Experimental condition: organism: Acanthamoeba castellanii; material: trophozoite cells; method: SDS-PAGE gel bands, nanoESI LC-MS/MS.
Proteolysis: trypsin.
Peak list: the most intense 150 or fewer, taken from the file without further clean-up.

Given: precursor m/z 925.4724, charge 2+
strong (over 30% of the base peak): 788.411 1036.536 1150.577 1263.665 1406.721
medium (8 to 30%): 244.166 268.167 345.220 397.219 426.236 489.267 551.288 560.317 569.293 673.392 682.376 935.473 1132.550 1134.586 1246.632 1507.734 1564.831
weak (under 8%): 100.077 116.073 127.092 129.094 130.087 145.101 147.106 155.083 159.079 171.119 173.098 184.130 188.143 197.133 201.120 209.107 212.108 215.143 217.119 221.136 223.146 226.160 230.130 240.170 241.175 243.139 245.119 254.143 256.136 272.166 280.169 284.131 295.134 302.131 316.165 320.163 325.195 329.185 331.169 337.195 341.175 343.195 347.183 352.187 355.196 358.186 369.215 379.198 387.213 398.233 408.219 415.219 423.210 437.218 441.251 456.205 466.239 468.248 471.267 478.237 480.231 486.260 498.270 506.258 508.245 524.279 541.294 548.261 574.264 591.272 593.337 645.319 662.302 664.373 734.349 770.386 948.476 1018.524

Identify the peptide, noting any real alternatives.
ATLGTE(+14.02)LNTFDLAGSTPK
Estimated confidence: probable, 90%

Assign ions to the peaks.
| m/z | ion |
|---|---|
| 130.087 | y1-NH3 |
| 145.101 | a2 |
| 155.083 | b2-H2O |
| 159.079 | int. GT |
| 173.098 | b2 |
| 197.133 | int. TL-H2O |
| 215.143 | int. TL |
| 217.119 | int. TE(+14.02)-CO |
| 226.160 | y2-H2O |
| 244.166 | y2 |
| 245.119 | int. TE(+14.02) |
| 268.167 | b3-H2O |
| 272.166 | int. TLG |
| 284.131 | int. GTE(+14.02)-H2O |
| 302.131 | int. GTE(+14.02) |
| 325.195 | b4-H2O |
| 329.185 | int. LNT |
| 343.195 | b4 |
| 345.220 | y3 |
| 415.219 | y4-NH3 |
| 426.236 | b5-H2O |
| 468.248 | y9^2+ |
| 471.267 | y5-H2O |
| 489.267 | y5 |
| 560.317 | y6 |
| 569.293 | b6-H2O |
| 673.392 | y7 |
| 682.376 | b7-H2O |
| 770.386 | y8-H2O |
| 788.411 | y8 |
| 935.473 | y9 |
| 1018.524 | y10-H2O |
| 1036.536 | y10 |
| 1132.550 | y11-H2O |
| 1150.577 | y11 |
| 1246.632 | y12-NH3 |
| 1263.665 | y12 |
| 1406.721 | y13 |
| 1507.734 | y14 |
| 1564.831 | y15 |

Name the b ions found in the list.
b2 and b4.

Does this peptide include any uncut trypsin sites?
No missed sites.

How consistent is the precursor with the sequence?
A theoretical m/z of 925.4807 puts the error at -9.0 ppm.